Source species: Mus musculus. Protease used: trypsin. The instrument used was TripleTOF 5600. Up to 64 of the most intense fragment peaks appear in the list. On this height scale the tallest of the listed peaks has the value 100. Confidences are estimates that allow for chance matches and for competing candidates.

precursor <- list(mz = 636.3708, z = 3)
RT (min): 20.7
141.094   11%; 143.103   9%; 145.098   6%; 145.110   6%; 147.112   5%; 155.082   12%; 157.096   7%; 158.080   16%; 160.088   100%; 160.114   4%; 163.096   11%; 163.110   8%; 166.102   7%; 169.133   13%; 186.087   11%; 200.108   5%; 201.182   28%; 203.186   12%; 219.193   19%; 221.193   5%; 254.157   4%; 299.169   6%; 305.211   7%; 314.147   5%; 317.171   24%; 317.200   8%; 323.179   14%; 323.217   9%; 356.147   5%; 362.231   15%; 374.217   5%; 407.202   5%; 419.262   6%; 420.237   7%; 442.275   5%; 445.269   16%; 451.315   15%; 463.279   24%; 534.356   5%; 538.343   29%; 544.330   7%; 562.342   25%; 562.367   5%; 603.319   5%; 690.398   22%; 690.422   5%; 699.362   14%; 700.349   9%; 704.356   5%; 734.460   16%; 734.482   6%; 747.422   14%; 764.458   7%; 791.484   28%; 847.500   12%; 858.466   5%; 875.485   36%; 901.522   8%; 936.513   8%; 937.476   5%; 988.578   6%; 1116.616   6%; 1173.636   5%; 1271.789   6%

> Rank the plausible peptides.
(+304.21)-GTVQGQLQGPVSK(+304.21) (prob. 99%)

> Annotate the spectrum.
y1 +K(+304.21) = 451.315, y2 +S = 538.343, y4 +PV = 734.460, y5 +G = 791.484, b1 +(+304.21)-G = 362.231, b2 +T = 463.279, b3 +V = 562.342, b4 +Q = 690.398, b5 +G = 747.422, b6 +Q = 875.485, b7 +L = 988.578, b8 +Q = 1116.616, b9 +G = 1173.636, y6-H2O = 901.522, b2-H2O = 445.269, b3-H2O = 544.330, b6-NH3 = 858.466, a3 = 534.356, internal GQL = 299.169, whole tag = 305.211

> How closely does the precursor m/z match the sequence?
The error is -10.0 ppm, given a calculated m/z of 636.3772.

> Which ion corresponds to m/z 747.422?
Assignment for m/z 747.422: b5, i.e. the first 5 residues (GTVQG), charge 1+.

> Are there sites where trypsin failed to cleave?
Missed sites: 0.